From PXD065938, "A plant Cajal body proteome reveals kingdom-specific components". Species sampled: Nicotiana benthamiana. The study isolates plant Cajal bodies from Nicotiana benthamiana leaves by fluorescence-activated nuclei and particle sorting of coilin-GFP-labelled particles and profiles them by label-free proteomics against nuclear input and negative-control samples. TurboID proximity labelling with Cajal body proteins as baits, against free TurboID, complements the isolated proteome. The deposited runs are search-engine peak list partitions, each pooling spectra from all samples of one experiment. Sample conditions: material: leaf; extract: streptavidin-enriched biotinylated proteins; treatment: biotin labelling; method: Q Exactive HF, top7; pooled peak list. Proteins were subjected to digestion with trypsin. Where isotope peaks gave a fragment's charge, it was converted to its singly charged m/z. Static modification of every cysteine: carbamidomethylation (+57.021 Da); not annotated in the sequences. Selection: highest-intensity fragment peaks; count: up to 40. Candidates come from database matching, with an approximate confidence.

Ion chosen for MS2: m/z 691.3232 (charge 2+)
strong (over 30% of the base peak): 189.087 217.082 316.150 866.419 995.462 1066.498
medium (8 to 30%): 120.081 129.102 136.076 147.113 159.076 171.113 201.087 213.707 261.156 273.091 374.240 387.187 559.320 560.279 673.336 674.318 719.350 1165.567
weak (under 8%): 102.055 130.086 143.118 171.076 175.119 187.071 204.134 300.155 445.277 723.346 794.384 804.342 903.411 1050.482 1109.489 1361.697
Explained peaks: E immonium 102.055; F immonium 120.081; y1-H2O 129.102; y1-NH3 130.086; int VA-CO 143.118; y1 147.113; int VA 171.113; a2 189.087; int AE 201.087; y2 204.134; b2 217.082; y3 261.156; int EVA 300.155; b3 316.150; y4 374.240; b4 387.187; y5 445.277; y6 559.320; y7 719.350; y8 866.419; y9 995.462; y10 1066.498; y11 1165.567
Sequence: SEVAEFCNALGGK
Estimated confidence: 99%
Calculated monoisotopic mass: 1380.6344 Da
Share of listed intensity explained: 77%
Bond coverage: 11 of 12
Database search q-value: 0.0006
Neutral mass: 1380.632 Da
Residues the ladder does not order: S1-E2